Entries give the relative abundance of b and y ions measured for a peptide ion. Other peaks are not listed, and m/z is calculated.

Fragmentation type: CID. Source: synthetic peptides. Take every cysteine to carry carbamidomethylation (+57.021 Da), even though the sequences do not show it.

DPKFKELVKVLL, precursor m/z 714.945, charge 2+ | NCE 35
#1 341.182 (1) b3
#2 472.349 (3) y4
#3 543.321 (2) b9++
#4 571.418 (1) y5
#5 592.856 (15) b10++
#6 608.905 (5) y10++
#7 649.398 (7) b11++
#8 657.431 (100) y11++
#9 684.502 (1) y6
#10 813.544 (1) y7
#11 941.639 (2) y8
#12 957.540 (4) b8
#13 1085.635 (1) b9
#14 1088.708 (2) y9

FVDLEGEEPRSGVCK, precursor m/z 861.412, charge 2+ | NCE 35
#1 307.143 (6) y2
#2 362.171 (12) b3
#3 402.213 (3) y7++
#4 406.212 (2) y3
#5 463.233 (2) y4
#6 475.255 (4) b4
#7 531.256 (3) y9++
#8 550.265 (7) y5
#9 559.767 (12) y10++
#10 586.783 (3) b10++
#11 604.298 (9) b5
#12 624.288 (5) y11++
#13 630.299 (3) b11++
#14 658.810 (6) b12++
#15 661.319 (6) b6
#16 680.830 (55) y12++
#17 706.366 (5) y6
#18 708.344 (3) b13++
#19 738.343 (45) y13++
#20 787.878 (12) y14++
#21 788.359 (15) b14++
#22 790.362 (15) b7
#23 803.419 (100) y7
#24 919.404 (10) b8
#25 932.462 (29) y8
#26 1016.457 (4) b9
#27 1061.504 (9) y9
#28 1118.526 (52) y10
#29 1172.558 (5) b10
#30 1247.568 (18) y11
#31 1259.590 (3) b11
#32 1316.612 (3) b12
#33 1360.653 (5) y12
#34 1415.680 (11) b13
#35 1475.679 (7) y13
#36 1575.711 (6) b14

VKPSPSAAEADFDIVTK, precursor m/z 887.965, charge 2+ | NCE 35
#1 347.229 (3) y3
#2 460.313 (6) y4
#3 527.264 (1) b11++
#4 575.340 (2) y5
#5 658.312 (1) b13++
#6 667.377 (1) b7
#7 682.341 (32) y13++
#8 722.408 (9) y6
#9 725.857 (5) y14++
#10 774.383 (100) y15++
#11 837.435 (5) y7
#12 838.430 (12) y16++
#13 867.457 (2) b9
#14 908.472 (10) y8
#15 1037.515 (9) y9
#16 1053.521 (5) b11
#17 1108.552 (11) y10
#18 1179.589 (5) y11
#19 1266.621 (3) y12
#20 1315.616 (6) b13
#21 1363.674 (15) y13
#22 1428.701 (2) b14
#23 1450.706 (3) y14
#24 1527.769 (4) b15
#25 1547.759 (20) y15

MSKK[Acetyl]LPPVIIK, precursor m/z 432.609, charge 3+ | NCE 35
#1 130.602 (1) y2++
#2 147.113 (2) y1
#3 219.080 (2) b2
#4 260.197 (1) y2
#5 285.205 (3) y5++
#6 315.686 (66) b5++
#7 333.731 (100) y6++
#8 347.175 (1) b3
#9 364.212 (35) b6++
#10 373.281 (4) y3
#11 390.273 (2) y7++
#12 412.739 (7) b7++
#13 462.273 (4) b8++
#14 472.349 (5) y4
#15 517.280 (2) b4
#16 518.815 (3) b9++
#17 539.373 (7) y9++
#18 569.402 (46) y5
#19 575.357 (4) b10++
#20 582.889 (56) y10++
#21 630.364 (38) b5
#22 666.455 (87) y6
#23 779.539 (1) y7

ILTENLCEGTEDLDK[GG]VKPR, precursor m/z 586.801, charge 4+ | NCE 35
#1 227.175 (9) b2
#2 272.172 (2) y2
#3 328.223 (5) b3
#4 371.240 (2) y5++
#5 400.267 (2) y3
#6 405.223 (2) y9+++
#7 428.754 (2) y6++
#8 438.905 (4) y10+++
#9 457.266 (2) b4
#10 457.912 (7) y11+++
#11 485.296 (3) y7++
#12 499.335 (1) y4
#13 500.927 (5) y12+++
#14 542.809 (16) y8++
#15 554.270 (22) y13+++
#16 571.309 (17) b5
#17 607.330 (15) y9++
#18 657.854 (13) y10++
#19 672.993 (4) y16+++
#20 684.393 (9) b6
#21 686.365 (26) y11++
#22 691.677 (2) b17+++
#23 706.676 (100) y17+++
#24 724.028 (2) b18+++
#25 750.886 (34) y12++
#26 830.902 (9) y13++
#27 844.423 (2) b7
#28 887.444 (1) y14++
#29 944.465 (3) y15++
#30 973.466 (1) b8

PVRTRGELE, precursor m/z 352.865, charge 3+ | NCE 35
#1 148.060 (9) y1
#2 398.725 (33) b7++
#3 430.733 (2) y7++
#4 455.267 (100) b8++
#5 480.267 (4) y8++

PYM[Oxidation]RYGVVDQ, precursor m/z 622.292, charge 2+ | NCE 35
#1 261.123 (6) b2
#2 262.103 (27) y2
#3 361.172 (10) y3
#4 408.159 (4) b3
#5 442.210 (10) b7++
#6 460.240 (9) y4
#7 491.744 (22) b8++
#8 492.234 (1) y8++
#9 517.262 (16) y5
#10 549.258 (100) b9++
#11 573.766 (8) y9++
#12 680.325 (6) y6
#13 727.323 (8) b5
#14 784.345 (8) b6
#15 836.426 (6) y7
#16 883.413 (34) b7
#17 982.482 (62) b8
#18 983.461 (35) y8
#19 1097.508 (32) b9
#20 1146.525 (4) y9

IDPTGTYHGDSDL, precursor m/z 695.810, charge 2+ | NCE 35
#1 229.118 (1) b2
#2 572.749 (12) b11++
#3 581.754 (100) y11++
#4 630.262 (7) b12++
#5 639.268 (4) y12++
#6 643.268 (1) y6
#7 806.332 (2) y7
#8 907.379 (1) y8
#9 964.401 (3) y9
#10 1057.458 (1) b10
#11 1065.448 (1) y10
#12 1144.491 (1) b11
#13 1162.501 (7) y11

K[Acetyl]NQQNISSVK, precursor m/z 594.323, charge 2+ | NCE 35
#1 246.181 (11) y2
#2 267.168 (3) y5++
#3 285.156 (35) b2
#4 333.213 (33) y3
#5 384.704 (6) b6++
#6 388.219 (1) y7++
#7 413.214 (32) b3
#8 420.245 (100) y4
#9 428.220 (1) b7++
#10 452.248 (3) y8++
#11 471.736 (2) b8++
#12 509.270 (5) y9++
#13 521.270 (3) b9++
#14 533.329 (27) y5
#15 541.273 (14) b4
#16 647.372 (31) y6
#17 655.316 (15) b5
#18 768.400 (42) b6
#19 775.431 (38) y7
#20 855.432 (13) b7
#21 903.489 (58) y8
#22 942.464 (7) b8
#23 1017.532 (13) y9
#24 1041.532 (25) b9

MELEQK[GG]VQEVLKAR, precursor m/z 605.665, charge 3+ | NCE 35
#1 187.629 (2) y3++
#2 244.171 (1) y4++
#3 246.156 (2) y2
#4 261.090 (12) b2
#5 293.705 (1) y5++
#6 358.227 (1) y6++
#7 374.251 (7) y3
#8 422.256 (2) y7++
#9 471.790 (6) y8++
#10 487.335 (6) y4
#11 503.217 (2) b4
#12 550.774 (1) b8++
#13 586.404 (7) y5
#14 592.859 (7) y9++
#15 631.276 (2) b5
#16 656.888 (15) y10++
#17 664.829 (1) b10++
#18 715.446 (5) y6
#19 721.410 (22) y11++
#20 777.952 (100) y12++
#21 842.473 (23) y13++
#22 843.505 (11) y7
#23 873.413 (1) b6
#24 942.573 (1) y8
#25 972.482 (1) b7

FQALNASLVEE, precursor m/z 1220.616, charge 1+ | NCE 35
#1 574.298 (4) b5
#2 576.288 (4) y5
#3 645.336 (6) b6
#4 732.367 (6) b7
#5 761.368 (16) y7
#6 845.452 (50) b8
#7 944.520 (100) b9
#8 945.489 (24) y9
#9 1073.547 (41) y10

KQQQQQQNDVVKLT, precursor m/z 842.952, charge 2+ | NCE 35
#1 257.161 (3) b2
#2 361.245 (19) y3
#3 385.219 (5) b3
#4 460.313 (7) y4
#5 513.278 (5) b4
#6 559.381 (7) y5
#7 563.765 (7) b9++
#8 613.300 (8) b10++
#9 641.337 (8) b5
#10 662.834 (7) b11++
#11 674.408 (2) y6
#12 726.881 (5) b12++
#13 769.395 (36) b6
#14 778.905 (5) y13++
#15 783.423 (100) b13++
#16 788.451 (5) y7
#17 897.454 (7) b7
#18 916.510 (3) y8
#19 1011.497 (7) b8
#20 1044.568 (3) y9
#21 1126.524 (25) b9
#22 1172.627 (3) y10
#23 1225.592 (32) b10
#24 1300.686 (3) y11
#25 1324.660 (63) b11
#26 1428.744 (3) y12